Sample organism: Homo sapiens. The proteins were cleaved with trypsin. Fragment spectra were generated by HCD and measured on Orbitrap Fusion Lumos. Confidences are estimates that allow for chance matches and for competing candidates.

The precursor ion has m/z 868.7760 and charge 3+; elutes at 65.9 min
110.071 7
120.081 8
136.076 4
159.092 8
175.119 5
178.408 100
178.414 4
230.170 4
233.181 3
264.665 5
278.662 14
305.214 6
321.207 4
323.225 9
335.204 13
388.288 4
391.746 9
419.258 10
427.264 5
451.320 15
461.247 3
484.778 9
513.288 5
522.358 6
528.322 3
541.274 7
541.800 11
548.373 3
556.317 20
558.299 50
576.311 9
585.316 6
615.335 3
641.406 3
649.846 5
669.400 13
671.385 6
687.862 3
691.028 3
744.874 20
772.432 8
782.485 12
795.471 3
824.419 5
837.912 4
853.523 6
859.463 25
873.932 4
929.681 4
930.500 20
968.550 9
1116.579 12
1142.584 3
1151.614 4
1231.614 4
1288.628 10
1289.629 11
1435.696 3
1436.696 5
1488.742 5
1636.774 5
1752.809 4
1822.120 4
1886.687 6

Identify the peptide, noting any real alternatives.
(+304.21)-NHLLADGGSFGDWASTIPGQTR
Estimated confidence: high, 99%

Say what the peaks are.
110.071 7 H immonium
120.081 8 F immonium
136.076 4 n/a
159.092 8 W immonium
175.119 5 y_1
178.408 100 n/a
178.414 4 n/a
230.170 4 n/a
233.181 3 n/a
264.665 5 n/a
278.662 14 b_2^2+
305.214 6 whole tag
321.207 4 n/a
323.225 9 n/a
335.204 13 b_3^2+
388.288 4 n/a
391.746 9 b_4^2+
419.258 10 b_1
427.264 5 b_5^2+
451.320 15 n/a
461.247 3 y_4
484.778 9 b_6^2+
513.288 5 b_7^2+
522.358 6 n/a
528.322 3 a_2
541.274 7 y_5-17
541.800 11 b_8^2+
548.373 3 n/a
556.317 20 b_2
558.299 50 y_5
576.311 9 b_9-18^2+
585.316 6 b_9^2+
615.335 3 n/a
641.406 3 a_3
649.846 5 b_10-18^2+
669.400 13 b_3
671.385 6 y_6
687.862 3 n/a
691.028 3 n/a
744.874 20 b_12^2+
772.432 8 y_7
782.485 12 b_4
795.471 3 n/a
824.419 5 n/a
837.912 4 b_13^2+
853.523 6 b_5
859.463 25 y_8
873.932 4 n/a
929.681 4 n/a
930.500 20 y_9
968.550 9 b_6
1116.579 12 y_10
1142.584 3 n/a
1151.614 4 b_9-18
1231.614 4 y_11
1288.628 10 y_12
1289.629 11 y_12 iso1
1435.696 3 y_13
1436.696 5 y_13 iso1
1488.742 5 b_12
1636.774 5 y_16
1752.809 4 n/a
1822.120 4 n/a
1886.687 6 n/a

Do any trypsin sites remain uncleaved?
There are none.